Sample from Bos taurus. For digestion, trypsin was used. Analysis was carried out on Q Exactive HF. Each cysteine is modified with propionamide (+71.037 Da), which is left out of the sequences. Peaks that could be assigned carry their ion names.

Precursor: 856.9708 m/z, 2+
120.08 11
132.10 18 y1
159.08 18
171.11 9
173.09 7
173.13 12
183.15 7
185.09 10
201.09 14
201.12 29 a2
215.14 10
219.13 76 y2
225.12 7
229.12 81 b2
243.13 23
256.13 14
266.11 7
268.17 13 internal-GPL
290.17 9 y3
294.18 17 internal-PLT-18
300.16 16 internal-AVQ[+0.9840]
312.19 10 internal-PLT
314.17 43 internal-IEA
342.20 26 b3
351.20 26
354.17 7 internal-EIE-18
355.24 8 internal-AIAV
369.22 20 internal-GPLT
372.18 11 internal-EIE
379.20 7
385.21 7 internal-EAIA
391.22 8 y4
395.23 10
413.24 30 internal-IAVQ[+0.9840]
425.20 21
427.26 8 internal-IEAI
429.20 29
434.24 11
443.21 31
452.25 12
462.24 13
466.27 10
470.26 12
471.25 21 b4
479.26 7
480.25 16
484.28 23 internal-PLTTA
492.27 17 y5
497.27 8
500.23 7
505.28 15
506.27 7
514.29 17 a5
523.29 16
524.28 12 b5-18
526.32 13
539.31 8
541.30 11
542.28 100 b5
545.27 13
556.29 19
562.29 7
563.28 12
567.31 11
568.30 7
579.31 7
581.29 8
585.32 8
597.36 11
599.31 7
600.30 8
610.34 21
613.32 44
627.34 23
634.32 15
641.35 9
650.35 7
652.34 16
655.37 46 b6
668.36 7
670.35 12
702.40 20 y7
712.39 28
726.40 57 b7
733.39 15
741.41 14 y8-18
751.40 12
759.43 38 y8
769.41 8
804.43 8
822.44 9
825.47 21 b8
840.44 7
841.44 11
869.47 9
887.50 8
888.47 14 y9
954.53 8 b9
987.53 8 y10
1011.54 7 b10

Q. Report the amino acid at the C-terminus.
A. That is leucine or isoleucine (L/I).

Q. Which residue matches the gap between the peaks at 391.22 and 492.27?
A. The gap amounts to 101.05; the matching residue is threonine (T) at residue mass 101.05.

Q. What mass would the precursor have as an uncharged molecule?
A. By the relation M = (m/z − 1.00728) × 2, M is 1711.927 Da.

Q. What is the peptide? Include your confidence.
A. VEIEAIAVQ[+0.9840]GPLTTASL, probability 99%

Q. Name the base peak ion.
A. mz=542.28; ion=b5; description=the first 5 residues (VEIEA), charge 1+

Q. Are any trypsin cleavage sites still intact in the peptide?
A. Zero.